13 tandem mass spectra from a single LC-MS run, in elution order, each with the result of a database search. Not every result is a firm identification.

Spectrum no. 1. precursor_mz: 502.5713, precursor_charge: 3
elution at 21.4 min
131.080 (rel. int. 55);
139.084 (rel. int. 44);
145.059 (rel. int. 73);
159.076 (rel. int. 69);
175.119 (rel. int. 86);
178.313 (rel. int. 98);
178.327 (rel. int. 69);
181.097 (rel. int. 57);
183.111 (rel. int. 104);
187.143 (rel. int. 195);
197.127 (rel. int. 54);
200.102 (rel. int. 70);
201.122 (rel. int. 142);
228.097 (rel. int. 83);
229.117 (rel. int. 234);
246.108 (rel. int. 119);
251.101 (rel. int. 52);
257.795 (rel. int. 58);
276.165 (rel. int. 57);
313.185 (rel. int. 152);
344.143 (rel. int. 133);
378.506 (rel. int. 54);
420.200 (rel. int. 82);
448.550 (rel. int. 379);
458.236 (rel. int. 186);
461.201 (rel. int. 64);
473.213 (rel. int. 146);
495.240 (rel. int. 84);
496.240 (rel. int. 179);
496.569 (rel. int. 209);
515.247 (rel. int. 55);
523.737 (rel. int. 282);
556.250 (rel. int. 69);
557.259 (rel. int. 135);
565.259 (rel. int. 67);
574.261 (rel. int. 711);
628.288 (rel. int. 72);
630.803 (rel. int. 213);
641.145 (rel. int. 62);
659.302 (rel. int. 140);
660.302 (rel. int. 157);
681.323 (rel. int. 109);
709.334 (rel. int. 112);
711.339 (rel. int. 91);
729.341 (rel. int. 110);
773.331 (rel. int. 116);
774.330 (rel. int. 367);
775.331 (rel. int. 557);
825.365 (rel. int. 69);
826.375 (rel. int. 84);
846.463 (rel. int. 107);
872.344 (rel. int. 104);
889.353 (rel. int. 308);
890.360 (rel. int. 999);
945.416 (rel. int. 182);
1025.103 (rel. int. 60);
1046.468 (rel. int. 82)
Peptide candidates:
1) SGTLTTSETAHNMR 0.99
Modified residues: none
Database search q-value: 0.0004
Assigned peaks: 145.06 = b2+ | 175.12 = y1+ | 228.10 = b3-H2O+ | 246.11 = b3+ | 420.20 = y3+ | 473.21 = y8++ | 496.57 = precursor-H2O+++ | 523.74 = y9++ | 557.26 = y4+ | 565.26 = y10-H2O++ | 574.26 = y10++ | 628.29 = y5+ | 630.80 = y11++ | 681.32 = y12++ | 711.34 = y6-H2O+ | 729.34 = y6+ | 945.42 = y8+ | 1046.47 = y9+

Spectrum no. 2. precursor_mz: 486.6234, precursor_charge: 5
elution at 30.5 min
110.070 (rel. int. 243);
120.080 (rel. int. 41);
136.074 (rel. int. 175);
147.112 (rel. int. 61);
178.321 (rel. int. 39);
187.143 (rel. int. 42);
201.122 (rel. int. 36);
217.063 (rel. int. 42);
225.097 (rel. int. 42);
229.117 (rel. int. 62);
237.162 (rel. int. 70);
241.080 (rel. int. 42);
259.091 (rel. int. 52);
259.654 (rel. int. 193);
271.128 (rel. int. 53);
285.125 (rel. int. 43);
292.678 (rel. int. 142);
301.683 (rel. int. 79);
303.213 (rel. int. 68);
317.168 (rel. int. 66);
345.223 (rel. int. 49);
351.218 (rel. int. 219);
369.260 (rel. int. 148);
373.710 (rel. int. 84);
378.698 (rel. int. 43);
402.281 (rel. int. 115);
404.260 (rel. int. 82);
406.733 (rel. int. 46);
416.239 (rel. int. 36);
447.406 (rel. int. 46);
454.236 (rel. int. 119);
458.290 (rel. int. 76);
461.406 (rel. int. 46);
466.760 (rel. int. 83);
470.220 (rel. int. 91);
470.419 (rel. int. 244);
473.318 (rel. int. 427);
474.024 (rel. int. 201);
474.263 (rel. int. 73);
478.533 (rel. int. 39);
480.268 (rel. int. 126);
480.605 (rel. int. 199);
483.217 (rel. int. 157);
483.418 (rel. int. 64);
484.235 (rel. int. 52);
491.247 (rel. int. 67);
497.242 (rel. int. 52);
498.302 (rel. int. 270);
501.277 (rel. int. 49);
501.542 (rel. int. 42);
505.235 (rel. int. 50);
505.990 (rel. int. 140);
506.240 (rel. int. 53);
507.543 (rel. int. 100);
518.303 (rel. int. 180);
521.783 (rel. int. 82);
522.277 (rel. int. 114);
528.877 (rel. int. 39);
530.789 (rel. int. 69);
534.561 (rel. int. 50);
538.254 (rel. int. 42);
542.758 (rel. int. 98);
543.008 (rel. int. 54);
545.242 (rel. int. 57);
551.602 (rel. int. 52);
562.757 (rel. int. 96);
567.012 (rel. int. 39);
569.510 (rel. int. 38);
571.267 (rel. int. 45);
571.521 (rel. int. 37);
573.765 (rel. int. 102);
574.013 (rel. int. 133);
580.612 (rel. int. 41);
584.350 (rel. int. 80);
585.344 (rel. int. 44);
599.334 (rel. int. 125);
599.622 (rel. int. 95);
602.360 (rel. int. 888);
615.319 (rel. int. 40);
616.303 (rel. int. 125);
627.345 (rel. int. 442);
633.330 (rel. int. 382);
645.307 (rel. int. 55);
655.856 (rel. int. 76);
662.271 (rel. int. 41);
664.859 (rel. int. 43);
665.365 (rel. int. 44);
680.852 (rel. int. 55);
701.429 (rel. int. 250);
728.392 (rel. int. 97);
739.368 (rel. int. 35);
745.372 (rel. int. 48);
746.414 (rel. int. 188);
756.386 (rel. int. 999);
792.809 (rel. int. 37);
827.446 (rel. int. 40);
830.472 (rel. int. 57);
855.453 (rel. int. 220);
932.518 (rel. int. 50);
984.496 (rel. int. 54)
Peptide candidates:
1) M[+15.9949]NFSHGSYEYHQSVIDNTRK 0.99
Modified residues: oxidation on M1
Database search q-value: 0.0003
Assigned peaks: 110.07 = immonium H | 120.08 = immonium F | 136.07 = immonium Y | 147.11 = y1+ | 259.65 = y4++ | 303.21 = y2+ | 317.17 = y5++ | 373.71 = y6++ | 404.26 = y3+ | 454.24 = y11+++ | 466.76 = y8++ | 483.22 = precursor-NH3^5 | 483.42 = precursor-NH3^5 isotope | 501.28 = y4-NH3+ | 518.30 = y4+ | 521.78 = y9-H2O++ | 522.28 = y9-NH3++ | 528.88 = b13+++ | 530.79 = y9++ | 551.60 = y13+++ | 580.61 = y14+++ | 599.62 = y15+++ | 615.32 = y5-H2O+ | 616.30 = y5-NH3+ | 633.33 = y5+ | 645.31 = y16+++ | 680.85 = y11++ | 745.37 = y12++ | 746.41 = y6+ | 792.81 = b13++ | 932.52 = y8+
Likely co-fragmented peptide: RVIEEEVEAVRK, charge 3, m/z 486.27; its peaks: 369.26 = b3+ | 402.28 = y3+ | 473.32 = y4+ | 498.30 = b4+ | 602.36 = y5+ | 627.35 = b5+ | 701.43 = y6+ | 756.39 = b6+ | 830.47 = y7+ | 855.45 = b7+ | 984.50 = b8+

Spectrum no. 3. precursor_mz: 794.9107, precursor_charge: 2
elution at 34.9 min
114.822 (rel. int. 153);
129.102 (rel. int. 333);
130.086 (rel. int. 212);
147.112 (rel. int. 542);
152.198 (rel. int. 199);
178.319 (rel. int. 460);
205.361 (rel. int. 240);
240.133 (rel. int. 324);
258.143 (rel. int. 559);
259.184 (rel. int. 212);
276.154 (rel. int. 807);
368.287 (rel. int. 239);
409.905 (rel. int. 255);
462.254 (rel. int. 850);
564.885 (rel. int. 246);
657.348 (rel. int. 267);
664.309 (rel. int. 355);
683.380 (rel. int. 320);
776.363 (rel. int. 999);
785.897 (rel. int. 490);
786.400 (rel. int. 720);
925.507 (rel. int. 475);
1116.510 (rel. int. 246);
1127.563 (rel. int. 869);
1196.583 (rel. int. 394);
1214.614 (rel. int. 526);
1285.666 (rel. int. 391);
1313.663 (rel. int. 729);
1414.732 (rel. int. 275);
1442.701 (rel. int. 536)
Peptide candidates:
1) RTQSPLLESDSVEK 0.90
Modified residues: none
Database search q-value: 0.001
Assigned peaks: 129.10 = y1-H2O+ | 130.09 = y1-NH3+ | 147.11 = y1+ | 258.14 = y2-H2O+ | 276.15 = y2+ | 462.25 = y4+ | 664.31 = y6+ | 683.38 = b6+ | 785.90 = precursor-H2O++ | 786.40 = precursor-NH3++ | 925.51 = b8+ | 1127.56 = b10+ | 1196.58 = b11-H2O+ | 1285.67 = a12+ | 1313.66 = b12+ | 1442.70 = b13+

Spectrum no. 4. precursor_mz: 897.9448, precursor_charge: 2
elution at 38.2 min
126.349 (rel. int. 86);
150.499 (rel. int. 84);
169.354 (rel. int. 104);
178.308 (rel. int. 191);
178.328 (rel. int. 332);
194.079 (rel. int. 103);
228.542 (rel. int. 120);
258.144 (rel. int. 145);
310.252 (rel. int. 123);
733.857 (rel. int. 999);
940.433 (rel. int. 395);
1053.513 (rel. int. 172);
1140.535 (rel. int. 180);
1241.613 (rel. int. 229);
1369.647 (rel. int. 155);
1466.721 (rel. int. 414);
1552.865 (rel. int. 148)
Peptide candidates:
1) SLGAPQTSLSSSASTSASR 0.90
Modified residues: none
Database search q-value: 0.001
Assigned peaks: 258.14 = b3+ | 733.86 = y15++ | 940.43 = y10+ | 1053.51 = y11+ | 1140.54 = y12+ | 1241.61 = y13+ | 1369.65 = y14+ | 1466.72 = y15+

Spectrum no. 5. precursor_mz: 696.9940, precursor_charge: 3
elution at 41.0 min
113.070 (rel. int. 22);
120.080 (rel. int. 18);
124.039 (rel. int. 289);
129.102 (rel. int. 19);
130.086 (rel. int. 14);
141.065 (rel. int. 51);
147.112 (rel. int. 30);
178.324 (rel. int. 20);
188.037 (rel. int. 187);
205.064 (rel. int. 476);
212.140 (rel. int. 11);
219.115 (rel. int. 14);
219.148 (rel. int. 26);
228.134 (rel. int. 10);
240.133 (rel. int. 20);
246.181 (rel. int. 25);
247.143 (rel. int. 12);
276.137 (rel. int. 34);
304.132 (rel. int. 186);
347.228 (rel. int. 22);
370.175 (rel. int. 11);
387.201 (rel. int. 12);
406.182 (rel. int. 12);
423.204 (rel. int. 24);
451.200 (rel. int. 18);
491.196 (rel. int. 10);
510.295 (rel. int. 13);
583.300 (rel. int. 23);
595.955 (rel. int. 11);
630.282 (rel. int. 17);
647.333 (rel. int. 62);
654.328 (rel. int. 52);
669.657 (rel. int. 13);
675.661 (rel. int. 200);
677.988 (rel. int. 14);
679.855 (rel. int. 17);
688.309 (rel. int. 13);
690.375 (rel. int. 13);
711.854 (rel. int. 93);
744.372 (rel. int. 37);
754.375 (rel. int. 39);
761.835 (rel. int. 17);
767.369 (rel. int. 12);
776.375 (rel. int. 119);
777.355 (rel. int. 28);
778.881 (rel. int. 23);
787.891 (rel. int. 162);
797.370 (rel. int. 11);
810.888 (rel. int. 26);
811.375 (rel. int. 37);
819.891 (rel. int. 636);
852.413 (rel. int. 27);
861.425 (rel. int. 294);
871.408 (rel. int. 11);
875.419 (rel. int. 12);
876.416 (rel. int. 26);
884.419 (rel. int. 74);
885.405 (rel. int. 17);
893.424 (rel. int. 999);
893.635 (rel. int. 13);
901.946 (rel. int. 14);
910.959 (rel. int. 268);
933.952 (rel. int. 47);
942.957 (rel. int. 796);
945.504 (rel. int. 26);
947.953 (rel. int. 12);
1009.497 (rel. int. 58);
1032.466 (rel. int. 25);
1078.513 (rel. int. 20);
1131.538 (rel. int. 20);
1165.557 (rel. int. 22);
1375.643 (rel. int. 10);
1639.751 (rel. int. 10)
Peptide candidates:
1) GM[+15.9949]VFSEEQRPGTPM[+15.9949]YTVK 0.99
Modified residues: oxidation on M2 and oxidation on M14
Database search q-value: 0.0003
Assigned peaks: 120.08 = immonium F | 129.10 = y1-H2O+ | 130.09 = y1-NH3+ | 141.07 = b2-CH4SO+ | 147.11 = y1+ | 205.06 = b2+ | 219.15 = int. VF-CO | 240.13 = b3-CH4SO+ | 246.18 = y2+ | 247.14 = int. VF | 276.14 = a3+ | 304.13 = b3+ | 347.23 = y3+ | 387.20 = b4-CH4SO+ | 423.20 = a4+ | 451.20 = b4+ | 510.30 = y4+ | 583.30 = y10++ | 595.96 = y15+++ | 647.33 = y11++ | 675.66 = precursor-CH4SO+++ | 677.99 = y17+++ | 679.86 = y12-CH4SO++ | 690.38 = y6-CH4SO+ | 711.85 = y12++ | 744.37 = y13-CH4SO++ | 754.38 = y6+ | 767.37 = y13-H2O++ | 776.38 = y13++ | 787.89 = y14-CH4SO++ | 810.89 = y14-H2O++ | 811.38 = y14-NH3++ | 819.89 = y14++ | 861.43 = y15-CH4SO++ | 884.42 = y15-H2O++ | 893.42 = y15++ | 910.96 = y16-CH4SO++ | 933.95 = y16-H2O++ | 942.96 = y16++ | 945.50 = y9-CH4SO+ | 1009.50 = y9+

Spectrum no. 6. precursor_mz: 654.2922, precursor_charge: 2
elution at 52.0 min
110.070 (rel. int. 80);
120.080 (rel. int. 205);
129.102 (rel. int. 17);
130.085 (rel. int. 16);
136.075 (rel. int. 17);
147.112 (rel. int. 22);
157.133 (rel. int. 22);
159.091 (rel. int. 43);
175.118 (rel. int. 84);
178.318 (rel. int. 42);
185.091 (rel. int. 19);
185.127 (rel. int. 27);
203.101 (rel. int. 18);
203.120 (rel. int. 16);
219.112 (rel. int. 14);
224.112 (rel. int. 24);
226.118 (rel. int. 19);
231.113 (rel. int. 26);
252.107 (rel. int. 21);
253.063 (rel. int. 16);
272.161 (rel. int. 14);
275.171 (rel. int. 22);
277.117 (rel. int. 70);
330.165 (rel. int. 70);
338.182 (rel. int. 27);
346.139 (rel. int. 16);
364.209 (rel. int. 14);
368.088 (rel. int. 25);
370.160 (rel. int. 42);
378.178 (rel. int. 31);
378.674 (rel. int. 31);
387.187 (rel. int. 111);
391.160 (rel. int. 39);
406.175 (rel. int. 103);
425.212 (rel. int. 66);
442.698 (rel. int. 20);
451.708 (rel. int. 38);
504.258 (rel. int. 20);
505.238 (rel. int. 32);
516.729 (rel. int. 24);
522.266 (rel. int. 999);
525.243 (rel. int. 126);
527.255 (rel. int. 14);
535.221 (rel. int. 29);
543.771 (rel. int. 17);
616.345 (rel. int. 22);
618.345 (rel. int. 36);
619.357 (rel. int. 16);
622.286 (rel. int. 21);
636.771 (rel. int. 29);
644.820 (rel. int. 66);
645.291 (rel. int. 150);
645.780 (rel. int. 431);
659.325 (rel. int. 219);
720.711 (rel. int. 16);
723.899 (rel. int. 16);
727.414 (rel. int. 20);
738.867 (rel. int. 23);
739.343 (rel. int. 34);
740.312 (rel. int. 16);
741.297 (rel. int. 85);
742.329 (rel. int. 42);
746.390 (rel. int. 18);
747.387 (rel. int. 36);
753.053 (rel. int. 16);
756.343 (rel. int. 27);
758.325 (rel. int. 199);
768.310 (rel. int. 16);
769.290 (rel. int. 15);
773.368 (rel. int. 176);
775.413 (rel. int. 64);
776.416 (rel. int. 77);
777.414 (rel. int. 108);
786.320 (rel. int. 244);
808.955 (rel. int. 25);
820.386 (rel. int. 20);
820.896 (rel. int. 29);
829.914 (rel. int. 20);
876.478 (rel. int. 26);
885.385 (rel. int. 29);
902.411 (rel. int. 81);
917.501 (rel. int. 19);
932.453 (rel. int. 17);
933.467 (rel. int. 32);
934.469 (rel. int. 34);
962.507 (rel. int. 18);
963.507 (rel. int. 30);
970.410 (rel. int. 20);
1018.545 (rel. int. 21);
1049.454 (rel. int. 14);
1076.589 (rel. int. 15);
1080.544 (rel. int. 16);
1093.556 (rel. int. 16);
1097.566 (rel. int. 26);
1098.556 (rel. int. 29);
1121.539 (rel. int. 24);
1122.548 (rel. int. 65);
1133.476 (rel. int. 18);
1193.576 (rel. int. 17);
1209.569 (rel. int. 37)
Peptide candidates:
1) [-17.0265]-QFFENHPSYR 0.99
Modified residues: cyclisation to pyroglutamate on the N-terminus
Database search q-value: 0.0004
Assigned peaks: 110.07 = immonium H | 120.08 = immonium F | 136.08 = immonium Y | 175.12 = y1+ | 185.09 = int. PS | 224.11 = int. NH-CO | 231.11 = a2+ | 252.11 = int. NH | 277.12 = int. FE | 330.17 = y5++ | 338.18 = y2+ | 378.18 = a3+ | 378.67 = y6-NH3++ | 387.19 = y6++ | 391.16 = int. FEN | 406.18 = b3+ | 425.21 = y3+ | 451.71 = y7++ | 504.26 = y4-H2O+ | 505.24 = y4-NH3+ | 516.73 = y8-NH3++ | 522.27 = y4+ | 525.24 = y8++ | 535.22 = b4+ | 645.29 = precursor-H2O++ | 645.78 = precursor-NH3++ | 659.33 = y5+ | 756.34 = y6-NH3+ | 758.33 = a6+ | 768.31 = b6-H2O+ | 769.29 = b6-NH3+ | 773.37 = y6+ | 786.32 = b6+ | 885.39 = y7-NH3+ | 902.41 = y7+ | 970.41 = b8+ | 1133.48 = b9+

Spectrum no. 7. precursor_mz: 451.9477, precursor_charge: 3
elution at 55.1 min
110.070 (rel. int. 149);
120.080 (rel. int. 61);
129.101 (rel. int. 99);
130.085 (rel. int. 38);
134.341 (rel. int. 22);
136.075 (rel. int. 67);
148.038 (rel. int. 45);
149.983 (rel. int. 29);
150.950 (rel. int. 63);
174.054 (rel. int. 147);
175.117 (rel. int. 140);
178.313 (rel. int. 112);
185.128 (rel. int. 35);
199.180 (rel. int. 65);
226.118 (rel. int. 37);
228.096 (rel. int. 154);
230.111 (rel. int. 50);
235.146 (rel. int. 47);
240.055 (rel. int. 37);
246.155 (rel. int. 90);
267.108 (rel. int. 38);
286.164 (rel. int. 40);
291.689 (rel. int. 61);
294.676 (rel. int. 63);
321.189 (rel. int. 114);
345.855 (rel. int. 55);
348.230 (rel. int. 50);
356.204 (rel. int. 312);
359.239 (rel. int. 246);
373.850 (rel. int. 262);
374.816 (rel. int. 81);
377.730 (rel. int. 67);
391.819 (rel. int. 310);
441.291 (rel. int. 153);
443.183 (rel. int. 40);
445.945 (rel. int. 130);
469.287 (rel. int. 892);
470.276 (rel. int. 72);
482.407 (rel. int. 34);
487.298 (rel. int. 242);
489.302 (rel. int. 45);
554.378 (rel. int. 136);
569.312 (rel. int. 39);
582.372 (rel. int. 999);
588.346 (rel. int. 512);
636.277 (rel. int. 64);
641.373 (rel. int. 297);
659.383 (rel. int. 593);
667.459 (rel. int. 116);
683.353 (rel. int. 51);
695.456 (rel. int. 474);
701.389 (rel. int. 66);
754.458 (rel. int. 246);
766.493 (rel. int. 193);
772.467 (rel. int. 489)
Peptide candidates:
1) RAQLLLATQLAR 0.99
Modified residues: none
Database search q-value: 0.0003
Protein: T-complex protein 1 subunit epsilon (FGENESH: predicted gene_17.4, A0A0K3CS15)
Assigned peaks: 175.12 = y1+ | 185.13 = int. LA | 230.11 = int. TQ | 235.15 = b4++ | 246.16 = y2+ | 286.16 = y5-NH3++ | 291.69 = b5++ | 294.68 = y5++ | 321.19 = y6-H2O++ | 348.23 = b6++ | 356.20 = b3+ | 359.24 = y3+ | 377.73 = y7-H2O++ | 441.29 = a4+ | 445.95 = precursor-H2O+++ | 469.29 = b4+ | 470.28 = y4-NH3+ | 487.30 = y4+ | 489.30 = b9-H2O++ | 554.38 = a5+ | 582.37 = b5+ | 588.35 = y5+ | 641.37 = y6-H2O+ | 659.38 = y6+ | 667.46 = a6+ | 695.46 = b6+ | 754.46 = y7-H2O+ | 766.49 = b7+ | 772.47 = y7+

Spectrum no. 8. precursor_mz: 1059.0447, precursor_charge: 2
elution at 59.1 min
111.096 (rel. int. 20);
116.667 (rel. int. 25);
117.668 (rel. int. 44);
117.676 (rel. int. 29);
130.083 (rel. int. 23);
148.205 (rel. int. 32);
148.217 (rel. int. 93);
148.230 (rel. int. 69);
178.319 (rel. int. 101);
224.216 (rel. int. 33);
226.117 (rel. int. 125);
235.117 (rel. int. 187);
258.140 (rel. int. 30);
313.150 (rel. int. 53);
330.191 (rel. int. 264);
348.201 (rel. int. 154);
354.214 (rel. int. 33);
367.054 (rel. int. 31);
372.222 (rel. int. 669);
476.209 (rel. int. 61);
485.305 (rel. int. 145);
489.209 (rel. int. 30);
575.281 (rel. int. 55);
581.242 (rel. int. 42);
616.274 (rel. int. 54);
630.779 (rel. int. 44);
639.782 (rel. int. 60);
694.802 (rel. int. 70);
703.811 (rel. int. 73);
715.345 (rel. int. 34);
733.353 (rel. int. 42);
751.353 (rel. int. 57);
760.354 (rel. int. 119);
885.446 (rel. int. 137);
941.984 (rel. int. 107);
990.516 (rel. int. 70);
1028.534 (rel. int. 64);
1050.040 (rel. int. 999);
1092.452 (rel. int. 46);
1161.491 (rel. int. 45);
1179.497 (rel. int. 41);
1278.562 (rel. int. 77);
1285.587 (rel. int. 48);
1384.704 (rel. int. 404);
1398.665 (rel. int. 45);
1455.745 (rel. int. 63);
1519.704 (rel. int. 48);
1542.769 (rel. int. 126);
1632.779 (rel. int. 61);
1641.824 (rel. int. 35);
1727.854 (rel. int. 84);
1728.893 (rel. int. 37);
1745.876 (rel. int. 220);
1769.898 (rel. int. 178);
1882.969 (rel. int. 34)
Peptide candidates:
1) HPIPNTDDSDSVQIIIPQK 0.50
2) HPIPNTDDSDSVQIILPQK 0.50
The sequence fits with Ile and with Leu.
Assigned peaks under the best match: 226.12 = int. PQ | 235.12 = b2+ | 313.15 = int. PNT | 330.19 = b3-H2O+ | 348.20 = b3+ | 354.21 = y3-H2O+ | 372.22 = y3+ | 485.31 = y4+ | 581.24 = b11-H2O++ | 630.78 = b12-H2O++ | 639.78 = b12++ | 694.80 = b13-H2O++ | 703.81 = b13++ | 751.35 = b14-H2O++ | 760.35 = b14++ | 885.45 = y16++ | 941.98 = y17++ | 990.52 = y18++ | 1050.04 = precursor-H2O++ | 1092.45 = b10+ | 1161.49 = b11-H2O+ | 1179.50 = b11+ | 1278.56 = b12+ | 1519.70 = b14+ | 1632.78 = b15+ | 1727.85 = b16-H2O+ | 1745.88 = b16+ | 1769.90 = y16+ | 1882.97 = y17+

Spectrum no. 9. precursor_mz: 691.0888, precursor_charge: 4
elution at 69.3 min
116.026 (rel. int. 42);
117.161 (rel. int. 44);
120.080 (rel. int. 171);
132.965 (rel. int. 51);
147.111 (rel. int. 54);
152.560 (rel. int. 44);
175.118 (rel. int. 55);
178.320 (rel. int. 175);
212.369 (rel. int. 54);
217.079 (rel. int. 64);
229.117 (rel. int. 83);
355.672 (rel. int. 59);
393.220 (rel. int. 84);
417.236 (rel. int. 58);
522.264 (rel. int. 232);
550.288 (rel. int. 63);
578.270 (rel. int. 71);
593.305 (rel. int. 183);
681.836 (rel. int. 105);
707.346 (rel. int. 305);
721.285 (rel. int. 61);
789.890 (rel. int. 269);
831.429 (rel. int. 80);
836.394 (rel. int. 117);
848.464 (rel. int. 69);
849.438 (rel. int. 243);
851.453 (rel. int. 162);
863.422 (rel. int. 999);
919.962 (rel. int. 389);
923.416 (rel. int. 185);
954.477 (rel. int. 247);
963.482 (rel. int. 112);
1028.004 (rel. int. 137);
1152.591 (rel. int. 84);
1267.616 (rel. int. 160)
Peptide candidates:
1) VALEHGVTM[+15.9949]IHPGYGFLSENAEFAR 0.90
Modified residues: oxidation on M9
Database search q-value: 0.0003
Assigned peaks: 120.08 = immonium F | 175.12 = y1+ | 393.22 = y3+ | 522.26 = y4+ | 550.29 = b5+ | 593.31 = y5+ | 707.35 = y6+ | 789.89 = b15++ | 836.39 = y7+ | 863.42 = b16++ | 919.96 = b17++ | 923.42 = y8+ | 954.48 = b9+ | 963.48 = b18++ | 1028.00 = b19++

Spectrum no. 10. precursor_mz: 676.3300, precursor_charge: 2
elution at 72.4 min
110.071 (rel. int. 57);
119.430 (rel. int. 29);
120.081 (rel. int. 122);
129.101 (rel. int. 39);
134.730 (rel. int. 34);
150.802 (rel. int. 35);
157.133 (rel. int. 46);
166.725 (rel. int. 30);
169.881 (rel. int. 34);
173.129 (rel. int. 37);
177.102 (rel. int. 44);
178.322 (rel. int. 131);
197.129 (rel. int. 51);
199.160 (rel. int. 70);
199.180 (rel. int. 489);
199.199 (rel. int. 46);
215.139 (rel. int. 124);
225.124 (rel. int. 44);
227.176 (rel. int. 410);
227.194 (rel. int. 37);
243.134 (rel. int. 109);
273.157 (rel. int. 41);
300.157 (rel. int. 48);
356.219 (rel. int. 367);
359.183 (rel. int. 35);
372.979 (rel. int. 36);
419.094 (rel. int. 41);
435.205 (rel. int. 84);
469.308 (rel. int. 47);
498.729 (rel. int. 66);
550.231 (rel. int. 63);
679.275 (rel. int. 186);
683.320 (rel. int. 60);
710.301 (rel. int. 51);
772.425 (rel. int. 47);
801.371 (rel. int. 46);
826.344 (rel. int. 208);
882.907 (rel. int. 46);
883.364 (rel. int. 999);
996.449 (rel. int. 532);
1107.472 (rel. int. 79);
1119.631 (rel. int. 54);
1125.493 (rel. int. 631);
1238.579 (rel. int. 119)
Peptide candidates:
1) ILEIGFEDEMR 0.99
Modified residues: none
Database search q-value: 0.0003
Assigned peaks: 120.08 = immonium F | 199.18 = a2+ | 215.14 = int. LE-CO | 225.12 = int. LE-H2O | 227.18 = b2+ | 243.13 = int. LE | 300.16 = int. EIG | 356.22 = b3+ | 435.21 = y3+ | 469.31 = b4+ | 498.73 = y8++ | 550.23 = y4+ | 679.28 = y5+ | 826.34 = y6+ | 883.36 = y7+ | 996.45 = y8+ | 1125.49 = y9+ | 1238.58 = y10+

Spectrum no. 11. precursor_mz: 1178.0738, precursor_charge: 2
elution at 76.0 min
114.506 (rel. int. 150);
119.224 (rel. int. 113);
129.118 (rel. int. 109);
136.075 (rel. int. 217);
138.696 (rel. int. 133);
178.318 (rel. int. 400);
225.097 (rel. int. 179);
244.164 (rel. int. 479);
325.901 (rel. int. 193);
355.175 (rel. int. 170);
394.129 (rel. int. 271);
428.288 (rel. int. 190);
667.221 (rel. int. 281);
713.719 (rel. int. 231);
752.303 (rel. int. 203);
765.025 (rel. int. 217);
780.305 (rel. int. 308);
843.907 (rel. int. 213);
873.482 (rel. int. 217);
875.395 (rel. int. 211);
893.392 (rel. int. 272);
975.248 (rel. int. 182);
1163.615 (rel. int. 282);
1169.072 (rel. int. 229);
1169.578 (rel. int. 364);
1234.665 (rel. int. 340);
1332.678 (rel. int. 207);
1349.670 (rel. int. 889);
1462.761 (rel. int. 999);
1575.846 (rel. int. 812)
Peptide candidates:
1) DDYSEGILLDANENALGHALPK 0.90
Modified residues: none
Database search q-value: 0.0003
Assigned peaks: 136.08 = immonium Y | 244.16 = y2+ | 394.13 = b3+ | 428.29 = y4+ | 667.22 = b6+ | 780.31 = b7+ | 873.48 = y17++ | 875.40 = b8-H2O+ | 893.39 = b8+ | 1163.62 = y11+ | 1169.07 = precursor-H2O++ | 1169.58 = precursor-NH3++ | 1234.67 = y12+ | 1332.68 = y13-NH3+ | 1349.67 = y13+ | 1462.76 = y14+ | 1575.85 = y15+

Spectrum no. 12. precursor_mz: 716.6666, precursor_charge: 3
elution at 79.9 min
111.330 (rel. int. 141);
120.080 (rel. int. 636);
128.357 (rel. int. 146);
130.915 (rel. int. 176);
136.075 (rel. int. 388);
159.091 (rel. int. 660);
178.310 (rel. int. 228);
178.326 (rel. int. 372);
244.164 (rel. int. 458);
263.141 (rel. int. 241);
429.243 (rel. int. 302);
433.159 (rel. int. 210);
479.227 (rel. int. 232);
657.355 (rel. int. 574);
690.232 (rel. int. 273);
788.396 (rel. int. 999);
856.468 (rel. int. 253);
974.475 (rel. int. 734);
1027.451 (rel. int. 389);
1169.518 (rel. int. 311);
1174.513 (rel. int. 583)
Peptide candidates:
1) QLHSM[+15.9949]DLEGFWMDIGQPK 0.90
Modified residues: oxidation on M5
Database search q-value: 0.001
Assigned peaks: 120.08 = immonium F | 159.09 = immonium W | 244.16 = y2+ | 429.24 = y4+ | 479.23 = y8-NH3++ | 657.36 = y6+ | 788.40 = y7+ | 974.48 = y8+ | 1027.45 = b9+ | 1174.51 = b10+

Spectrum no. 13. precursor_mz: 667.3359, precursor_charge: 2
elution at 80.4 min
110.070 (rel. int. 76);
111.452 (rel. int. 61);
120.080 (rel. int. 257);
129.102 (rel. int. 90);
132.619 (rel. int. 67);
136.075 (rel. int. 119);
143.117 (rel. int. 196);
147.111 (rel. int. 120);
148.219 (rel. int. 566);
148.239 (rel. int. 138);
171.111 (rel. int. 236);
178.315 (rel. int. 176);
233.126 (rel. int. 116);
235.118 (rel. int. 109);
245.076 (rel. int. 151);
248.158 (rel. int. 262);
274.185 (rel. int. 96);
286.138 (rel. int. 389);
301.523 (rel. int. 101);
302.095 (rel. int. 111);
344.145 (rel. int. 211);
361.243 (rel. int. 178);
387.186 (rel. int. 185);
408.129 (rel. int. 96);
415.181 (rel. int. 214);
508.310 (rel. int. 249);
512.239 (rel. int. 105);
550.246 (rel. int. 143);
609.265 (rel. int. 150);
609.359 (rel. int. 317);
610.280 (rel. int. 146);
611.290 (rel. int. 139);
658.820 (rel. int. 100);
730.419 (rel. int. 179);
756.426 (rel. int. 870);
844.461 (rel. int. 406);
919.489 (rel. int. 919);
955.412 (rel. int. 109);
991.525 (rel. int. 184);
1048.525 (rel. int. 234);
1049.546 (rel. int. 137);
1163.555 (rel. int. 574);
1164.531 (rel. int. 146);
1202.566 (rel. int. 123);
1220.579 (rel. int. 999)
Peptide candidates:
1) LGDEYFTFLTK 0.99
Modified residues: none
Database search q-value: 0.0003
Assigned peaks: 120.08 = immonium F | 129.10 = y1-H2O+ | 136.08 = immonium Y | 143.12 = a2+ | 147.11 = y1+ | 171.11 = b2+ | 245.08 = int. DE | 248.16 = y2+ | 286.14 = b3+ | 302.10 = int. GDE | 361.24 = y3+ | 387.19 = a4+ | 415.18 = b4+ | 508.31 = y4+ | 609.36 = y5+ | 658.82 = precursor-NH3++ | 756.43 = y6+ | 919.49 = y7+ | 955.41 = b8-H2O+ | 1048.53 = y8+ | 1163.56 = y9+ | 1202.57 = y10-H2O+ | 1220.58 = y10+

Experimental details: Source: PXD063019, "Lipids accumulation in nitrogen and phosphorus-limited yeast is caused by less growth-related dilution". Organisms in this study: Yarrowia lipolytica and Rhodotorula toruloides. The sample: strain: IFO0880; material: cells; method: label-free data-dependent acquisition, Orbitrap Fusion Lumos. Digestion protease: trypsin. Fragmentation method: HCD.